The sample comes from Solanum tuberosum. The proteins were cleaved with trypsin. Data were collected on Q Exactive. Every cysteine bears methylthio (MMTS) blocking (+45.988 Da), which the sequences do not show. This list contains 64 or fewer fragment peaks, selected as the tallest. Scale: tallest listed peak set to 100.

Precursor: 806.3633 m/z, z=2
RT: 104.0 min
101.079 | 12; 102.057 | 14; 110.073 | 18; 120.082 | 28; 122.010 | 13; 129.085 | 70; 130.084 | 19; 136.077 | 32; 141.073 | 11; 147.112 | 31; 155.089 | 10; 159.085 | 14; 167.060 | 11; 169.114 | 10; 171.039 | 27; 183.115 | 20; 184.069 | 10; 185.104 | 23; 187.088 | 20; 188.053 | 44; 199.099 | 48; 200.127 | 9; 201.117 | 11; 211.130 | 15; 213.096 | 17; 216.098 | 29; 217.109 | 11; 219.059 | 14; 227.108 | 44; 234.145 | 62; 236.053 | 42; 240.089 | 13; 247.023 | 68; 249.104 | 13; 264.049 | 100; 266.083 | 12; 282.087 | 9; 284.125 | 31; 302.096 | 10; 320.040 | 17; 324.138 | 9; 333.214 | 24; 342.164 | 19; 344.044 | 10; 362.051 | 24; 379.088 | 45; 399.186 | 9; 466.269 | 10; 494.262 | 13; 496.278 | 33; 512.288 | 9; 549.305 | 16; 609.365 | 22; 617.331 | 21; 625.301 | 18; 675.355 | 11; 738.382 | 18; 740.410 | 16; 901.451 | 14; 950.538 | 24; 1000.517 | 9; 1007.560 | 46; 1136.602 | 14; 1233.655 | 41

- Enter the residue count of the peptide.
  The peptide has 14 residues.

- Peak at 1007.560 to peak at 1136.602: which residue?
  The interval measures 129.042 and matches glutamate (E), residue mass 129.043.

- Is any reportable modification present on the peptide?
  No, none.

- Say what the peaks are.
  y1-NH3 130.084, imm(Y) 136.077, y1 147.112, y2 234.145, a2 236.053, b2-NH3 247.023, b2 264.049, PEG internal 284.125, y3 333.214, b3-NH3 362.051, PEGPL internal 494.262, y4 496.278, y5 609.365, y11²⁺ 617.331, PEGPLM internal 625.301, y8 950.538, y9 1007.560, y10 1136.602, y11 1233.655

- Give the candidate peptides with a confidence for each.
  1) NCDPEGPLMLYVSK - very strong, 99%

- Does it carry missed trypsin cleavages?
  Zero missed sites.

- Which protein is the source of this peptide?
  Tr-type G domain-containing protein (KY290_033912, A0ABQ7U3L4), residues 369 to 382.

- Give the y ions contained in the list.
  y1, y2, y3, y4, y5, y8, y9, y10 and y11.

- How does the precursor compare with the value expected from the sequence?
  By calculation the m/z is 806.3644, which means an error of -1.4 ppm.